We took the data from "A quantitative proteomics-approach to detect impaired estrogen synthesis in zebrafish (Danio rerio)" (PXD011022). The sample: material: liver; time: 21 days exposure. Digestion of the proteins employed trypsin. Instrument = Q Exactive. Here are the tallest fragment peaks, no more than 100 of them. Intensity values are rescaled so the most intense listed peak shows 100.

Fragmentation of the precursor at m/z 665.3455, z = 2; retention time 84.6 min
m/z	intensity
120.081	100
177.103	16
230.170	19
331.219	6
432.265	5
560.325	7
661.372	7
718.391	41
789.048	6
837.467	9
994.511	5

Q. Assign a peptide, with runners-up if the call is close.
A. [TMT6plex]-TTQTGFEGFL (prob. 99%)

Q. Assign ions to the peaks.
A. [(120.081, "imm. F"), (230.170, "cleaved tag"), (331.219, "b1+"), (432.265, "b2+"), (560.325, "b3+"), (661.372, "b4+"), (718.391, "b5+"), (994.511, "b7+")]

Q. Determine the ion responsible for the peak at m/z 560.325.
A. The m/z 560.325 peak is b3+, meaning the first 3 residues (TTQ), charge 1+.

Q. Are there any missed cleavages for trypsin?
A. The peptide contains none.

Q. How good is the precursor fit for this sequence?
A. The calculated value is m/z 665.3480, and the resulting error is -3.8 ppm.

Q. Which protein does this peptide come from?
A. Uricase (uox, Q6DG85), residues 160 to 169.